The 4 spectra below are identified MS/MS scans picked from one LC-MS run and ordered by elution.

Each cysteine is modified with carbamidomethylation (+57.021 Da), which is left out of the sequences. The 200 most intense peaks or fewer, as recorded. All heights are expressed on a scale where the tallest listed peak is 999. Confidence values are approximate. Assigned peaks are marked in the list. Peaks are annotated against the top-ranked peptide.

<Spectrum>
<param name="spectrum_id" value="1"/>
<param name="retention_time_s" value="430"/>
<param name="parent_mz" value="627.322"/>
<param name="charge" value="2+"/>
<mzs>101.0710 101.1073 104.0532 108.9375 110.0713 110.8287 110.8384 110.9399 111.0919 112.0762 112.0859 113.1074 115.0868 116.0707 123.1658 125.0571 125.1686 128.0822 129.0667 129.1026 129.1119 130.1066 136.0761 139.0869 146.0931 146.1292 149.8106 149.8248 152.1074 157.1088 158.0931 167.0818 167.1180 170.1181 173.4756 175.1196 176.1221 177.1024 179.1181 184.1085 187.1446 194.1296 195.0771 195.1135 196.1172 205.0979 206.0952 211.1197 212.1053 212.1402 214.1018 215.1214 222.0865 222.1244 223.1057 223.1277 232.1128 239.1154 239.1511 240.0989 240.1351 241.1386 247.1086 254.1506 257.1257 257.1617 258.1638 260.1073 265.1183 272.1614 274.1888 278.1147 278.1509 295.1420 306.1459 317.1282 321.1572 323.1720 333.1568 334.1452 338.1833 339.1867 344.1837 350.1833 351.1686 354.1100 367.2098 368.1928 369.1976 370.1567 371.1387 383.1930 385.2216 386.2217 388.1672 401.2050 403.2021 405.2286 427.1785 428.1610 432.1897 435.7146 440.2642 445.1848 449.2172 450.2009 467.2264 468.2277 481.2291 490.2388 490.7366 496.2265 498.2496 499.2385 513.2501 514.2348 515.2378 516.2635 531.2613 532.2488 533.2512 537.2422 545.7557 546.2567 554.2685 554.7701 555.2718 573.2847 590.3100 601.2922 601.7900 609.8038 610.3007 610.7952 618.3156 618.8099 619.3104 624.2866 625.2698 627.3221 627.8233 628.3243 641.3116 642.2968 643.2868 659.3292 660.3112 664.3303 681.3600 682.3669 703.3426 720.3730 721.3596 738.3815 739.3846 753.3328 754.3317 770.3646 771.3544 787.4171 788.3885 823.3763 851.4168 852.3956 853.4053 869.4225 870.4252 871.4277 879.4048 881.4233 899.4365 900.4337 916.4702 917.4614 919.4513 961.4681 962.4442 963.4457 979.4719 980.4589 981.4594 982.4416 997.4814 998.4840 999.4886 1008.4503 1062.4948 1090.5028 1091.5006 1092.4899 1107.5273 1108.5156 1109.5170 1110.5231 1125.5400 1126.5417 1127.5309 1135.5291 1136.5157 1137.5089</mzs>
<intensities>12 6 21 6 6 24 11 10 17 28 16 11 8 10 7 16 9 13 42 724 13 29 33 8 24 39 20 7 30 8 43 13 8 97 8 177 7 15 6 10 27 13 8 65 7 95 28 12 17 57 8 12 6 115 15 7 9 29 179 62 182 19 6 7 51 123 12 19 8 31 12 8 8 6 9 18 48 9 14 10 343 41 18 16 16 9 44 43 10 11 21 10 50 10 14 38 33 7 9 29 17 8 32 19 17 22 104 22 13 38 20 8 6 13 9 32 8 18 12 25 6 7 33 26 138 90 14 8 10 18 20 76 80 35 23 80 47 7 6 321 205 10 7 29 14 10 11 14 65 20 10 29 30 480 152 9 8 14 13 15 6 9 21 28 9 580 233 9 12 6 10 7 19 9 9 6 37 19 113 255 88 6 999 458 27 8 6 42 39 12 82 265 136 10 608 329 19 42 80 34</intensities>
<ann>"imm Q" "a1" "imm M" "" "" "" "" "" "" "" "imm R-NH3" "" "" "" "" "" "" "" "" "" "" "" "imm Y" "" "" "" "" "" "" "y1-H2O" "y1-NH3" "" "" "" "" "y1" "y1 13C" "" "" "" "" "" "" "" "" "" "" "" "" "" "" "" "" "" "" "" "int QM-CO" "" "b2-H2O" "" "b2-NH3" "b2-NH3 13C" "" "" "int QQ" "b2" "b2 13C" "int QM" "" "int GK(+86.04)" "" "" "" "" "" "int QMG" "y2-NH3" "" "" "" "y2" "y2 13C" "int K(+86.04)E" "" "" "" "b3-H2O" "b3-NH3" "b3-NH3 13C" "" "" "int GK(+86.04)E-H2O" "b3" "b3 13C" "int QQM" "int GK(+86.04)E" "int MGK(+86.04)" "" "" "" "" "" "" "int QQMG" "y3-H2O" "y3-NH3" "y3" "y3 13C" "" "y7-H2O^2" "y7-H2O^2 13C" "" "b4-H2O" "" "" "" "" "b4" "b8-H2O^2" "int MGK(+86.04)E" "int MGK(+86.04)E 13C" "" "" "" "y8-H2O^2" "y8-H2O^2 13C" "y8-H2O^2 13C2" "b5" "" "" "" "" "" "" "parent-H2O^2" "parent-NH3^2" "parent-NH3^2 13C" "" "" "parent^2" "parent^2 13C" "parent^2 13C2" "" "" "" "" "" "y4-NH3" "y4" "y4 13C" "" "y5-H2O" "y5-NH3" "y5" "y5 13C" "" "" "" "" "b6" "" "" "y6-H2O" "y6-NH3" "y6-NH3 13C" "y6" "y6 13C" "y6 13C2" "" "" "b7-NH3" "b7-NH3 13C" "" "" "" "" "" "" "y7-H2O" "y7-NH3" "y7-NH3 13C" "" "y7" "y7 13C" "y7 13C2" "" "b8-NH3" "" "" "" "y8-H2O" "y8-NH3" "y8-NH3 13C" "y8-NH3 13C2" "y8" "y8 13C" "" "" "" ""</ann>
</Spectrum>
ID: KQQMGK(+86.04)EYR, fairly confident
Backbone bonds with an ion: 8 of 8
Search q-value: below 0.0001
Protein match: 14-3-3 protein beta/alpha (Ywhab, Q9CQV8)

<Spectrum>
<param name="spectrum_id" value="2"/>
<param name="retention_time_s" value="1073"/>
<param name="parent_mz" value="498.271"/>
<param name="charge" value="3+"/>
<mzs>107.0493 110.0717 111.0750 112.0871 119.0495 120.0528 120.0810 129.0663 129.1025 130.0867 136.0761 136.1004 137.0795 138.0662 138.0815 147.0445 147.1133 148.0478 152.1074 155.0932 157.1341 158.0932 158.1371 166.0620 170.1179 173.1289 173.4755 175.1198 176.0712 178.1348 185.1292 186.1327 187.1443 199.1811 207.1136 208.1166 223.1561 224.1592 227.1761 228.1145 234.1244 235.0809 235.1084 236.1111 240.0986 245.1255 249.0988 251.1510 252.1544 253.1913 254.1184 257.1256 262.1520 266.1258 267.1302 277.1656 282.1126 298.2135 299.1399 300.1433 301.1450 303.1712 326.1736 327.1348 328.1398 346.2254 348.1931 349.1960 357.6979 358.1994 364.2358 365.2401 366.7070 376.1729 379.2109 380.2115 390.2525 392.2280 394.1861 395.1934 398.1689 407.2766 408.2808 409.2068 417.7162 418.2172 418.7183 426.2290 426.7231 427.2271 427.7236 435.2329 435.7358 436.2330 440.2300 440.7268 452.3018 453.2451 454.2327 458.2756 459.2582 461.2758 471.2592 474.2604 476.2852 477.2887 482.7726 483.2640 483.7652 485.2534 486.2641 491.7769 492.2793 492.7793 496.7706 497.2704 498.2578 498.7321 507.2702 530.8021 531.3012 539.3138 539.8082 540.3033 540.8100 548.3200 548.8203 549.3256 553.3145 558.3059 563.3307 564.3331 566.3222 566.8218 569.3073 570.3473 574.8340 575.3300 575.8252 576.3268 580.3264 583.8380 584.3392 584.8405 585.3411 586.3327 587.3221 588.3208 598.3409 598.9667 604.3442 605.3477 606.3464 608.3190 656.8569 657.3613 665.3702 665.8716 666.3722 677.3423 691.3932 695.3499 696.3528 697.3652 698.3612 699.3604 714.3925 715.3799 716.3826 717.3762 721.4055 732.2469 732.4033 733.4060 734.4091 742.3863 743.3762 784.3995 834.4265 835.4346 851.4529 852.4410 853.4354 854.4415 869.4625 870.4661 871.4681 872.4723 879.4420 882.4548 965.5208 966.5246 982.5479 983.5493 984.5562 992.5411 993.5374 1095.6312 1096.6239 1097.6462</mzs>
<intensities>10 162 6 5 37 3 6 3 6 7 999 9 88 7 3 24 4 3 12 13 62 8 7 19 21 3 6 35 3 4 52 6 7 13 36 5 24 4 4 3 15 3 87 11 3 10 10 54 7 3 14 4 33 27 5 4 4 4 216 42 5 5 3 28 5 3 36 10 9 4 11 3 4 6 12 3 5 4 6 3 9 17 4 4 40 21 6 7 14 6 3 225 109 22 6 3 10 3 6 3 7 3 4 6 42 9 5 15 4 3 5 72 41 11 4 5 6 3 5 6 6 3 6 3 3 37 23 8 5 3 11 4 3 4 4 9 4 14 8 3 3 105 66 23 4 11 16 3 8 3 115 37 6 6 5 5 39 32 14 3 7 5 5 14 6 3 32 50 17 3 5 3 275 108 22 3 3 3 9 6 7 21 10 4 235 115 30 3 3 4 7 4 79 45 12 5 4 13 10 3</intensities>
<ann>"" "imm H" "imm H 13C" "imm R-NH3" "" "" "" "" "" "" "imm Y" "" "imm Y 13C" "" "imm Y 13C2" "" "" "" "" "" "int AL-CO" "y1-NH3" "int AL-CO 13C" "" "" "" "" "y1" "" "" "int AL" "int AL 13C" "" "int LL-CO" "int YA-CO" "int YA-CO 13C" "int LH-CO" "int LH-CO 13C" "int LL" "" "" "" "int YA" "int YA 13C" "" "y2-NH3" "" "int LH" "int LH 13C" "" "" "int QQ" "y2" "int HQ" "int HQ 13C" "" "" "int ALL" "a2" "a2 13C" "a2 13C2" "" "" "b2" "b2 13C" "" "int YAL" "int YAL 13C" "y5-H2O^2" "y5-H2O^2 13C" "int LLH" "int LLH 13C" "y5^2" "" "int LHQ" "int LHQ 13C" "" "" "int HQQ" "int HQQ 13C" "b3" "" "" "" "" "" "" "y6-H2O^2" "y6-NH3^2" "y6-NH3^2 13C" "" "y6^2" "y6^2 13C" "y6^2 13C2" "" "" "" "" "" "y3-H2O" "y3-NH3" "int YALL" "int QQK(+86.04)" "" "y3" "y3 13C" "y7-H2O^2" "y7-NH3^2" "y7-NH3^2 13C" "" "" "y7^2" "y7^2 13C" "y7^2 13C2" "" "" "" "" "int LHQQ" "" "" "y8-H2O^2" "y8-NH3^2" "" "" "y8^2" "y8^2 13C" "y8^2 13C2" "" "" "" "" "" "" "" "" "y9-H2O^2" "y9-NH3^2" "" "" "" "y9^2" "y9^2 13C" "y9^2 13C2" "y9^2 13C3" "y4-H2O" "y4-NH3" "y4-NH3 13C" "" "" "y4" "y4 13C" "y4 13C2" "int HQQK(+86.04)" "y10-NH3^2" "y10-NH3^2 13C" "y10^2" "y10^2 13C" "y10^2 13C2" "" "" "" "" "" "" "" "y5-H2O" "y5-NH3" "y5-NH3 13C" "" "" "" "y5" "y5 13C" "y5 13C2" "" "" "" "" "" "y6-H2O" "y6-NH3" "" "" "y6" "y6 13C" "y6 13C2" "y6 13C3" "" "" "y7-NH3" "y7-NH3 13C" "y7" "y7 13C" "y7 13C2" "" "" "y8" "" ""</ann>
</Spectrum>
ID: YYALLHQQK(+86.04)SR, fairly confident
Backbone bonds with an ion: 10 of 10
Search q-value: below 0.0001

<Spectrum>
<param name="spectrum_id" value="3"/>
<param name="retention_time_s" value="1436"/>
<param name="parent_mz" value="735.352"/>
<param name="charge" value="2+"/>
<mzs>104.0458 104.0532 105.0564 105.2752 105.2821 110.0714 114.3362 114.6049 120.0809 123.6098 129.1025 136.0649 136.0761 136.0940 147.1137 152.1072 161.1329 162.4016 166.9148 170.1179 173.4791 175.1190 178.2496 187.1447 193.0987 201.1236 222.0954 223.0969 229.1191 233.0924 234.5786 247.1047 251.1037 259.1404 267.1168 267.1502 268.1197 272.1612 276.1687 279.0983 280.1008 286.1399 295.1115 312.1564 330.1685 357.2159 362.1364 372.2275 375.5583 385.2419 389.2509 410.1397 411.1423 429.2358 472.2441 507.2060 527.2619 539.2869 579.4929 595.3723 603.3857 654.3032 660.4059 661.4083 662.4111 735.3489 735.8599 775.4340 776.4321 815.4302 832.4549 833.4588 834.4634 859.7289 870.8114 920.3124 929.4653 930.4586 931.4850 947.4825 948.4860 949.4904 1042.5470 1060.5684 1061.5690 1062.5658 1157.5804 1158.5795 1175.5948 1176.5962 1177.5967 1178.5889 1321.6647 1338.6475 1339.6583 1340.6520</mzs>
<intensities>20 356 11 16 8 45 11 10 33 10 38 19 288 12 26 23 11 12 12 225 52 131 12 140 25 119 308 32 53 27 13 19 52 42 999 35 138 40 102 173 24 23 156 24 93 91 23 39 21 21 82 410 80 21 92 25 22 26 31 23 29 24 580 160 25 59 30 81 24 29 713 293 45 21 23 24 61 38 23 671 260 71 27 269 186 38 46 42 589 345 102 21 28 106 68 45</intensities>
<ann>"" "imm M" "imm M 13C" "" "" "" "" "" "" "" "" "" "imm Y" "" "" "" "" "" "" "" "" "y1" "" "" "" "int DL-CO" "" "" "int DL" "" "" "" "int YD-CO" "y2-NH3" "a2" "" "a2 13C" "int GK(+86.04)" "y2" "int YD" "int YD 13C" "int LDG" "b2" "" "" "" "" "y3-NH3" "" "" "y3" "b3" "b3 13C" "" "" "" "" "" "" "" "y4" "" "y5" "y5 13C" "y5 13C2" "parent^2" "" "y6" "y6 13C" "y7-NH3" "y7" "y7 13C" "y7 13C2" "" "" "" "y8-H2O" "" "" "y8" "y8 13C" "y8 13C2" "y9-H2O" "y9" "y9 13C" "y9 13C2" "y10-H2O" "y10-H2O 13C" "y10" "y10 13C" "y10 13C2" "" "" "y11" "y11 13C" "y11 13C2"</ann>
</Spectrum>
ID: MYDLDGDGK(+86.04)ITR, fairly confident
Backbone bonds with an ion: 11 of 11
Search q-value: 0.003
Protein match: Visinin-like protein 1 (Vsnl1, P62761)
Termini: one end was not made by the enzyme

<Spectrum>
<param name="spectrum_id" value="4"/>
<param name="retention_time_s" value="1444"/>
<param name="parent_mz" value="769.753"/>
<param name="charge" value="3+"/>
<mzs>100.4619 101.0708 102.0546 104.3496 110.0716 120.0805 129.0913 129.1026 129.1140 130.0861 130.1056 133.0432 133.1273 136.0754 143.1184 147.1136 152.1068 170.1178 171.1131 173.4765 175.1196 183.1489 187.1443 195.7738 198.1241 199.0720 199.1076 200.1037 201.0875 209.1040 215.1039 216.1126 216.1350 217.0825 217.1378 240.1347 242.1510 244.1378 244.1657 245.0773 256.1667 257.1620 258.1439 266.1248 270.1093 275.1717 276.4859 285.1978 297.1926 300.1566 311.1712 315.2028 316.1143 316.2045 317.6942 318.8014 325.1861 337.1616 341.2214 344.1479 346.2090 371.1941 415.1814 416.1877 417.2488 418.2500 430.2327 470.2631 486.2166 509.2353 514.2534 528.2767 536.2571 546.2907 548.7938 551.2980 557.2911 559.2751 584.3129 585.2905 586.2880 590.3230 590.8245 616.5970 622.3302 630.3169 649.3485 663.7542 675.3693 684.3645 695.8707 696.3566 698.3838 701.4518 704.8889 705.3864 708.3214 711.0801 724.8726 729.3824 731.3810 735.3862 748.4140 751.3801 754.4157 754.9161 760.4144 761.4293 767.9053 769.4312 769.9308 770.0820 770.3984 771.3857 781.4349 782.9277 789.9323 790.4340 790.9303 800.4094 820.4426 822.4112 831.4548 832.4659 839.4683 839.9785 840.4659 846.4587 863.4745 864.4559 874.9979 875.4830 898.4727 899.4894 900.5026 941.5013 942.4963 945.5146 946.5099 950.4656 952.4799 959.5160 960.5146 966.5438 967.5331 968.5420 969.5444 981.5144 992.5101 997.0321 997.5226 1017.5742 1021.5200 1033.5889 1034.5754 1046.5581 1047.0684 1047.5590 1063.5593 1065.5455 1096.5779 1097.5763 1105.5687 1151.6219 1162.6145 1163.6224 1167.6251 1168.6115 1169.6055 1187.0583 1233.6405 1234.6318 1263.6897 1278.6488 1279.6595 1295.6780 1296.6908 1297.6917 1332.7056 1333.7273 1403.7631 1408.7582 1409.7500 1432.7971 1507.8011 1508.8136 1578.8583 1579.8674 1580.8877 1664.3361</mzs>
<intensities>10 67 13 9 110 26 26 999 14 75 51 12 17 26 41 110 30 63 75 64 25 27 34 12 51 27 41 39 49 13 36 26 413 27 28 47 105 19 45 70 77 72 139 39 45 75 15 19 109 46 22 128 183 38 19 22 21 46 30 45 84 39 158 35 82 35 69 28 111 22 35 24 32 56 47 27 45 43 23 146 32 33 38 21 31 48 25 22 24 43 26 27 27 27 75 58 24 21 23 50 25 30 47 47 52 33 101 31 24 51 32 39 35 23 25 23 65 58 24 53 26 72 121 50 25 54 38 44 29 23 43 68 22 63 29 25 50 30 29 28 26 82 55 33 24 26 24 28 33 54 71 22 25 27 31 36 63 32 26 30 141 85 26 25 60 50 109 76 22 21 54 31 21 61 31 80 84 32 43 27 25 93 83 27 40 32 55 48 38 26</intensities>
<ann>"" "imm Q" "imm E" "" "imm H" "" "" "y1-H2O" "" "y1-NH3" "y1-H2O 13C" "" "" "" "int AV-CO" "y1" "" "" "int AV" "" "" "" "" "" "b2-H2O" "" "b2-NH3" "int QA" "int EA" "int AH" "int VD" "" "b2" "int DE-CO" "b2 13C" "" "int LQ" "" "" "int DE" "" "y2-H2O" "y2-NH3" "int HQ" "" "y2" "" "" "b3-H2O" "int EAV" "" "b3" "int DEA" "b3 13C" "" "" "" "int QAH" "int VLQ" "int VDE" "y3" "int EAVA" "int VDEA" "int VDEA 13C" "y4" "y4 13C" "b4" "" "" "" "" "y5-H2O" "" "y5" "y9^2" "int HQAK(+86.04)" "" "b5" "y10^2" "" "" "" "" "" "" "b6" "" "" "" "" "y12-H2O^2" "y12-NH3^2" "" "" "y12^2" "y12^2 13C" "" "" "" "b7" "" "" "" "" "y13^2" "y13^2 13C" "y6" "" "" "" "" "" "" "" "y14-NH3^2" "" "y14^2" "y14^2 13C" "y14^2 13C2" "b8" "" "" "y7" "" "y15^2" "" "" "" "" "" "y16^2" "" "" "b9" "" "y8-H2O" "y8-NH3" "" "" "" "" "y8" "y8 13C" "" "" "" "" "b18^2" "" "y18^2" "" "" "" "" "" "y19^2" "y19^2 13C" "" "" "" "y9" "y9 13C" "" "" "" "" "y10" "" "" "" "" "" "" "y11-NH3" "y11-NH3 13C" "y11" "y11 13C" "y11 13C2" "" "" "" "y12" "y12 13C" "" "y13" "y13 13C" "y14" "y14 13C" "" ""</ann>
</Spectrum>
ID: SKVDEAVAVLQAHQAK(+86.04)EAAQK, fairly confident
Backbone bonds with an ion: 19 of 20
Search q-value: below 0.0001
Protein match: Polyadenylate-binding protein 1 (Pabpc1, P29341)

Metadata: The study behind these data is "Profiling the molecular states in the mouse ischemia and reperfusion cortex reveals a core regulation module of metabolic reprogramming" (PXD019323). The biological source of the sample is Mus musculus. Protease for the digest: trypsin. The peptide ions were fragmented by HCD; the mass spectrometer was Q Exactive Plus.